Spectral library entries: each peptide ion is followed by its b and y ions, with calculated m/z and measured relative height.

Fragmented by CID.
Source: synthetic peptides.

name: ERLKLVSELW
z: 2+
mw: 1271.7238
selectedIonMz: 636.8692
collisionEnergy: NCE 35
mz: [205.097, 286.151, 318.181, 320.711, 370.245, 399.235, 413.761, 437.755, 447.224, 478.282, 494.297, 527.330, 534.256, 534.824, 572.348, 640.414, 739.482, 746.408, 826.515, 874.503, 955.557, 987.587, 1068.641, 1143.688]
intensity: [12, 9, 34, 2, 3, 8, 3, 2, 4, 17, 3, 27, 12, 100, 39, 10, 87, 4, 11, 2, 43, 5, 26, 1]
label: ["y1+", "b2+", "y2+", "b5++", "b6++", "b3+", "b7++", "y7++", "y3+", "b8++", "y8++", "b4+", "y4+", "b9++", "y9++", "b5+", "b6+", "y6+", "b7+", "y7+", "b8+", "y8+", "b9+", "y9+"]

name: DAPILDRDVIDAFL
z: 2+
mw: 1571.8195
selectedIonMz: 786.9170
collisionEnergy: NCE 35
mz: [279.170, 284.124, 350.207, 397.208, 465.234, 498.261, 510.292, 532.275, 554.803, 578.318, 612.317, 625.319, 645.359, 647.836, 677.387, 693.885, 721.370, 781.420, 896.447, 948.515, 995.516, 1063.542, 1108.600, 1176.626, 1223.627, 1294.664, 1386.763, 1441.732]
intensity: [11, 1, 3, 1, 6, 1, 2, 1, 3, 8, 9, 2, 1, 63, 3, 16, 100, 1, 1, 1, 16, 3, 31, 2, 7, 26, 1, 1]
label: ["y2+", "b3+", "y3+", "b4+", "y4+", "b9++", "b5+", "y9++", "b10++", "y5+", "b11++", "b6+", "y11++", "b12++", "y6+", "y12++", "b13++", "b7+", "b8+", "y8+", "b9+", "y9+", "b10+", "y10+", "b11+", "b12+", "y12+", "b13+"]

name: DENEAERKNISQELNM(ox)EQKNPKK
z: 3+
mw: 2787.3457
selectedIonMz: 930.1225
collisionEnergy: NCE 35
mz: [275.208, 359.120, 372.261, 436.253, 486.303, 488.162, 509.771, 543.744, 559.199, 566.793, 600.286, 614.398, 623.335, 643.802, 688.242, 707.831, 742.457, 751.885, 772.353, 795.401, 828.895, 844.343, 851.943, 871.500, 885.916, 908.965, 959.434, 972.438, 1018.535, 1023.955, 1051.063, 1086.481, 1087.985, 1115.584, 1132.578, 1151.103, 1152.032, 1199.565, 1209.053, 1215.624, 1245.662, 1257.580, 1272.645, 1286.597, 1321.627, 1374.705, 1414.656, 1502.763, 1543.698, 1589.795, 1656.782, 1702.879, 1770.825, 1816.922]
intensity: [1, 1, 4, 1, 3, 1, 1, 1, 1, 1, 1, 2, 1, 1, 1, 1, 2, 1, 3, 2, 3, 2, 1, 4, 5, 100, 1, 3, 1, 2, 2, 2, 2, 1, 3, 2, 10, 7, 11, 1, 2, 1, 1, 1, 2, 1, 1, 1, 1, 1, 1, 1, 1, 1]
label: ["y2+", "b3+", "y3+", "y7++", "y4+", "b4+", "y8++", "b9++", "b5+", "y9++", "b10++", "y5+", "y10++", "b11++", "b6+", "b12++", "y6+", "y12++", "b13++", "y13++", "b14++", "b7+", "y14++", "y7+", "b15++", "y15++", "b16++", "b8+", "y8+", "b17++", "y17++", "b9+", "b18++", "y18++", "y9+", "y19++", "b19++", "b10+", "b20++", "y20++", "y10+", "b21++", "y21++", "b11+", "b22++", "y11+", "b12+", "y12+", "b13+", "y13+", "b14+", "y14+", "b15+", "y15+"]

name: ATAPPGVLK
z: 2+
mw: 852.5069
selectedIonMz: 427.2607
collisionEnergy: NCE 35
mz: [147.113, 173.092, 244.129, 257.173, 260.197, 305.700, 341.182, 341.218, 359.265, 391.742, 416.287, 438.235, 513.340, 594.325, 610.392, 681.429, 707.409, 782.477]
intensity: [1, 26, 5, 1, 3, 13, 60, 60, 1, 8, 1, 1, 6, 3, 94, 100, 3, 1]
label: ["y1+", "b2+", "b3+", "y5++", "y2+", "y6++", "b4+", "y7++", "y3+", "y8++", "y4+", "b5+", "y5+", "b7+", "y6+", "y7+", "b8+", "y8+"]

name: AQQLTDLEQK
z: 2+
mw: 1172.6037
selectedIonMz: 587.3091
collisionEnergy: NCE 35
mz: [200.103, 275.171, 328.162, 404.214, 441.246, 487.761, 517.298, 542.293, 551.791, 632.325, 657.320, 733.373, 770.404, 846.457, 899.447, 974.515, 1027.505, 1102.574]
intensity: [23, 8, 22, 14, 24, 57, 14, 13, 7, 25, 8, 54, 12, 51, 10, 100, 14, 1]
label: ["b2+", "y2+", "b3+", "y3+", "b4+", "y8++", "y4+", "b5+", "y9++", "y5+", "b6+", "y6+", "b7+", "y7+", "b8+", "y8+", "b9+", "y9+"]

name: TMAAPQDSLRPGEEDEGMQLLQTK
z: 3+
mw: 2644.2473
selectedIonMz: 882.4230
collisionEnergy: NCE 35
mz: [248.160, 304.133, 375.170, 376.219, 431.247, 459.758, 472.222, 489.303, 524.279, 600.281, 602.387, 613.303, 646.314, 677.825, 715.308, 730.446, 742.346, 787.872, 799.859, 802.340, 861.486, 864.381, 865.923, 892.891, 915.424, 918.508, 922.465, 958.412, 965.981, 1022.441, 1023.494, 1047.550, 1071.525, 1078.983, 1087.523, 1136.050, 1162.577, 1168.578, 1171.568, 1199.554, 1225.599, 1250.078, 1272.607, 1291.620, 1354.642, 1420.662, 1477.684, 1574.737, 1598.712, 1727.754, 1730.838, 1930.954]
intensity: [1, 3, 4, 1, 1, 1, 1, 1, 1, 1, 1, 1, 1, 1, 1, 1, 1, 11, 1, 1, 1, 3, 4, 1, 1, 1, 2, 1, 5, 1, 3, 1, 5, 2, 2, 100, 1, 1, 14, 3, 1, 2, 1, 1, 1, 1, 1, 1, 1, 1, 1, 1]
label: ["y2+", "b3+", "b4+", "y3+", "y7++", "y8++", "b5+", "y4+", "y9++", "b6+", "y5+", "b12++", "y11++", "b13++", "b7+", "y6+", "b14++", "y14++", "b15++", "b8+", "y7+", "b16++", "y15++", "b17++", "b9+", "y8+", "y16++", "b18++", "y17++", "b19++", "y18++", "y9+", "b10+", "b20++", "y19++", "y20++", "y10+", "b11+", "y21++", "b22++", "b12+", "b23++", "y23++", "y11+", "b13+", "y12+", "y13+", "y14+", "b15+", "b16+", "y15+", "y17+"]

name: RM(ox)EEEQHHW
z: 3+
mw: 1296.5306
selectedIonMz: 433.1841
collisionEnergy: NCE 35
mz: [171.582, 205.097, 217.097, 240.111, 304.140, 304.144, 342.156, 346.139, 368.662, 410.169, 433.183, 433.186, 479.215, 547.228, 562.229, 571.222, 607.274, 691.272, 736.316, 819.330, 956.389]
intensity: [1, 25, 4, 3, 95, 95, 26, 9, 18, 36, 13, 13, 26, 100, 30, 2, 20, 26, 9, 4, 6]
label: ["y2++", "y1+", "b3++", "y3++", "y4++", "b2+", "y2+", "b5++", "y5++", "b6++", "y6++", "b3+", "y3+", "b8++", "b4+", "y8++", "y4+", "b5+", "y5+", "b6+", "b7+"]